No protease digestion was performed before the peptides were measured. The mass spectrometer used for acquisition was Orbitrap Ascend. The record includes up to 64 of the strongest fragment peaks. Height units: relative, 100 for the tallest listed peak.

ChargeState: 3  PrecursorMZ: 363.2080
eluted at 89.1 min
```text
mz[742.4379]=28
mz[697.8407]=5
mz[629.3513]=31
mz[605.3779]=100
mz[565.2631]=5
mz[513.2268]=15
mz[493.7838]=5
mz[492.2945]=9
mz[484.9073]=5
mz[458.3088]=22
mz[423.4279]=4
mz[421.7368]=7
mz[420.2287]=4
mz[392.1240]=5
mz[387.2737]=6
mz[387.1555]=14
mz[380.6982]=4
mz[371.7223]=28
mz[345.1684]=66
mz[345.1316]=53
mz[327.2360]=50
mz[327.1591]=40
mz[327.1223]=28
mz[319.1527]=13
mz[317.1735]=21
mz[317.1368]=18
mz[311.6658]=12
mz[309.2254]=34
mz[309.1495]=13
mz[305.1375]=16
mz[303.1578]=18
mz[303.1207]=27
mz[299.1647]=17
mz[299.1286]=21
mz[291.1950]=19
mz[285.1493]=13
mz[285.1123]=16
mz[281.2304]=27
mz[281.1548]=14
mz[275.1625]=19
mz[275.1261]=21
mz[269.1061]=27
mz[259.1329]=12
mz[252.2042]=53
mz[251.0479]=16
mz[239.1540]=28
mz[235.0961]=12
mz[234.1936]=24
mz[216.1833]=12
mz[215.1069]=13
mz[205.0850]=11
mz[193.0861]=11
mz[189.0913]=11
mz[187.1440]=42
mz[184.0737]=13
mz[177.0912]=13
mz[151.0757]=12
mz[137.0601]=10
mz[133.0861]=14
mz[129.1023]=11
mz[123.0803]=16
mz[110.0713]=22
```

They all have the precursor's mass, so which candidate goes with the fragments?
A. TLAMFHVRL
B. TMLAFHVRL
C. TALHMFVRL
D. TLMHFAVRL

Pick D, TLMHFAVRL. Matching the b and y ions to the spectrum gives 2 for A, 4 for B, 2 for C and 6 for D.

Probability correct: 99%
Peak assignments:
387.27	y(3)
458.31	y(4)
605.38	y(5)
742.44	y(6)
371.72	y(6)++
493.78	y(8)++
187.14	a(2)
110.07	Imm-H